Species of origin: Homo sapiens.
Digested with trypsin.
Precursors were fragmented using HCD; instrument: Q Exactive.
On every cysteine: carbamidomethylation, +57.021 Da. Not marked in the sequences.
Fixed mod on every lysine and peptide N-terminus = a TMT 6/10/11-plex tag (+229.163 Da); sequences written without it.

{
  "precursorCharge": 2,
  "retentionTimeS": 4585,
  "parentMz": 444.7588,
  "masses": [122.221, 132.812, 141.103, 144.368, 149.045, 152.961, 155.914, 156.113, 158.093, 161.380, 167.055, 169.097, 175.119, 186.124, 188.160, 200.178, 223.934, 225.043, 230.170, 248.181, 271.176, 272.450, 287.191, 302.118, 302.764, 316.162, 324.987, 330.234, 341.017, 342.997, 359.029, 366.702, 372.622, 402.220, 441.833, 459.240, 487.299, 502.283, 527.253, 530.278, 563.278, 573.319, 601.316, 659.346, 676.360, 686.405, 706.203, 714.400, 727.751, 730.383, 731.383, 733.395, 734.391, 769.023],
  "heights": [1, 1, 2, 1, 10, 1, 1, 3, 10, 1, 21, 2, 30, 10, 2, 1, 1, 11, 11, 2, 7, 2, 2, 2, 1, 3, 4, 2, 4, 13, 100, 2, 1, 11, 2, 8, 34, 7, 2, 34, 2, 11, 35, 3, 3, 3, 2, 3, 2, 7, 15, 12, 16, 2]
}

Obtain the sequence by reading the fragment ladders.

The neutral mass of the precursor (m/z 444.7588, 2+) is 887.503 Da.

The b ions, taken from the N-terminus, build up from a proton (1.007):
b1 287.191: +286.184 = G with the terminal +229.16
b2 402.220: +115.029 = D
b3 459.240: +57.020 = G
b4 530.278: +71.038 = A
b5 601.316: +71.038 = A
b6 714.400: +113.084 = L/I
What is left from the last b ion to MH+ less water: 156.10 = R

The matched sequence, GDGAALR, has a theoretical mass of 887.503 Da. The masses do not tell L from I, so that choice is not read from the ladders.

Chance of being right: 0.95
Assigned peaks: 601.316 is b5 | 530.278 is b4 | 487.299 is y5 | 175.119 is y1 | 573.319 is a5 | 230.170 is whole tag | 402.220 is b2 | 158.093 is y1-NH3 | 459.240 is b3 | 271.176 is y2-NH3 | 502.283 is a4 | 714.400 is b6 | 686.405 is a6 | 287.191 is b1